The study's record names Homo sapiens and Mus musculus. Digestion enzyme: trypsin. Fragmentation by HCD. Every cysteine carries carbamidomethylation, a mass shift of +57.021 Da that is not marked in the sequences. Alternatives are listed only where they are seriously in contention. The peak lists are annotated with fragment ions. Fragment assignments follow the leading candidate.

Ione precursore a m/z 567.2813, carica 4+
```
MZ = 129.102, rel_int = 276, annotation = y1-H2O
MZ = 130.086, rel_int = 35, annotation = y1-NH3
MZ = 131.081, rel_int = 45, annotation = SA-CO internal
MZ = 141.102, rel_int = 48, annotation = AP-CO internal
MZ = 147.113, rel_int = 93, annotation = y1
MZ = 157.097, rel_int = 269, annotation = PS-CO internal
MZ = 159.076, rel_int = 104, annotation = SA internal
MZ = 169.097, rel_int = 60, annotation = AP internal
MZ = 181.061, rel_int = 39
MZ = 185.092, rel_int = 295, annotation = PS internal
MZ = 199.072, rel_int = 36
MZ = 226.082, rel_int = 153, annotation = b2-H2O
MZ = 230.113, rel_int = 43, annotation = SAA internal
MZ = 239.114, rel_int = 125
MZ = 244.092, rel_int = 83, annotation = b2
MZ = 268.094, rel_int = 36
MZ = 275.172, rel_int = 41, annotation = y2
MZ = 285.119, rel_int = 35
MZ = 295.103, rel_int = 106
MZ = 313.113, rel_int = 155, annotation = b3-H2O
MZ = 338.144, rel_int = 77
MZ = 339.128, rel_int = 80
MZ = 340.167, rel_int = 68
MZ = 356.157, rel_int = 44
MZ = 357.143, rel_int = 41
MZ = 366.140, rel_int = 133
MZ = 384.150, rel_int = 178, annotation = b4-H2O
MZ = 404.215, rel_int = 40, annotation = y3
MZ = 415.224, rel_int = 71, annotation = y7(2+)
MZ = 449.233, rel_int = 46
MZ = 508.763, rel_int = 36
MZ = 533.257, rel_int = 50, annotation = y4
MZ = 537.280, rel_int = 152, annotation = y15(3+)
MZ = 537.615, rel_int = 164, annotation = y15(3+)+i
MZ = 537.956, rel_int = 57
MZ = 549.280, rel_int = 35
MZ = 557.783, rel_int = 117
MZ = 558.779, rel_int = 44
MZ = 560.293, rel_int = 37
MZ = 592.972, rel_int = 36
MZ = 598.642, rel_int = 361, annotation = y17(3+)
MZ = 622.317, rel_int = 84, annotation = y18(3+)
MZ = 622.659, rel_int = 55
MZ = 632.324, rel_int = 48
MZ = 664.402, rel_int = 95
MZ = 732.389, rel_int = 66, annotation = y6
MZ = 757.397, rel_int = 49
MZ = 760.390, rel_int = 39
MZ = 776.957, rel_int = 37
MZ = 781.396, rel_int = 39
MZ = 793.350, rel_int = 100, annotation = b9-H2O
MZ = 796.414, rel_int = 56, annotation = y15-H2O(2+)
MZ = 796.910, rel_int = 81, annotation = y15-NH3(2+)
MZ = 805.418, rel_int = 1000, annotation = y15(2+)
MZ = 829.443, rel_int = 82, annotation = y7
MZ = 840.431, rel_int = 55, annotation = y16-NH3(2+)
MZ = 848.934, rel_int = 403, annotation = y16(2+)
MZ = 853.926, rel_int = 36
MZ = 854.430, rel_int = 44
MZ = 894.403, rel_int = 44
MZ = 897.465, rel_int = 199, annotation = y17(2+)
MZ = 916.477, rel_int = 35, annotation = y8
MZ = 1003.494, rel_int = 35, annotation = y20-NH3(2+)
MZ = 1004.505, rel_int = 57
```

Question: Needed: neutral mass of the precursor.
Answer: (m/z − 1.00728) × 4 = 2265.096 Da.

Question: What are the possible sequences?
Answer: ENSAAPSPGRPQSASPAKEEQK
Conf.: near certain, 99%
Also possible: -

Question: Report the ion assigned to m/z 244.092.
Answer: At m/z 244.092 the ion is b2, which denotes the first 2 residues (EN), charge 1+.